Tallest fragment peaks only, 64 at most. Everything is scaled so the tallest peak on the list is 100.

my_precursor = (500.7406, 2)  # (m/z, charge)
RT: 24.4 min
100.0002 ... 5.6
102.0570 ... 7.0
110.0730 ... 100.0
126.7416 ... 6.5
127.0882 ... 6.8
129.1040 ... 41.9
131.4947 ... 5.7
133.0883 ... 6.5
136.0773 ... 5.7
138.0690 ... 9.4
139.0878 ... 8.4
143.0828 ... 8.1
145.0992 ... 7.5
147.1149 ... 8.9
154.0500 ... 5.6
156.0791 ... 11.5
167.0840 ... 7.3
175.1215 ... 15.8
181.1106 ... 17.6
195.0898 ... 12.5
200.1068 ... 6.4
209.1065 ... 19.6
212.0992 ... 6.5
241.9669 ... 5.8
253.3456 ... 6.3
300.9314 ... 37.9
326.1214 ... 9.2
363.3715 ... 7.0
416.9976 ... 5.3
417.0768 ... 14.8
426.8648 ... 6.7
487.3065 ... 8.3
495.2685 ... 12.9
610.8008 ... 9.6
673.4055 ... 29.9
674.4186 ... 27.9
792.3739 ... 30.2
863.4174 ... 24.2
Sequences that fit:
1. HASEQSWR	0.85
2. anything else	0.15
Mods: none
Molecular formula: C42H61N15O14
Error: +14.4 ppm
Bonds covered: 3 of 7
Taxon: Leuconostoc gasicomitatum
Neutral mass: 999.467 Da
Order not shown by the fragments: S3-W7
Assignments: 110.07 -> imm. H, 792.37 -> y6, 863.42 -> y7, 209.11 -> b2, 181.11 -> a2, 175.12 -> y1

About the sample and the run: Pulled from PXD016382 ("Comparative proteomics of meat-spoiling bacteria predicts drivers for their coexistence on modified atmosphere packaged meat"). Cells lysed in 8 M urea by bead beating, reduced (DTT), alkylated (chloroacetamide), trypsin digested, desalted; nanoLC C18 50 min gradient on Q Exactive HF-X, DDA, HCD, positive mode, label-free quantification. The sample: material: bacterial cells; medium: meat simulation medium; time: exponential growth phase. The peptides come from proteins digested with trypsin. Instrument: Q Exactive HF-X (fragmentation by HCD).